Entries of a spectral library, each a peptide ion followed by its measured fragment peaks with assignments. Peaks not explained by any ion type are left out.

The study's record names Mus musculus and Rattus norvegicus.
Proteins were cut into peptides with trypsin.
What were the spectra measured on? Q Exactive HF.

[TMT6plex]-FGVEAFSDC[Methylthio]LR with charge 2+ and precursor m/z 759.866
<pre>
(112.086,96) "Imm-R-NH3"
(120.080,494) "Imm-F"
(158.091,141) "y_1-NH3"
(175.118,407) "y_1"
(201.122,47) "int VE-CO"
(229.116,89) "int VE"
(230.168,999) "cleaved tag"
(349.241,91) "a_1"
(377.236,224) "b_1"
(434.258,256) "b_2"
(437.197,367) "y_3"
(505.332,127) "a_3"
(533.324,185) "b_3"
(634.371,92) "a_4"
(662.367,242) "b_4"
(733.404,191) "b_5"
(857.356,109) "y_7"
(1082.529,252) "b_8"
(1142.486,182) "y_10"
(1231.524,130) "b_9"
</pre>
Conf.: 99%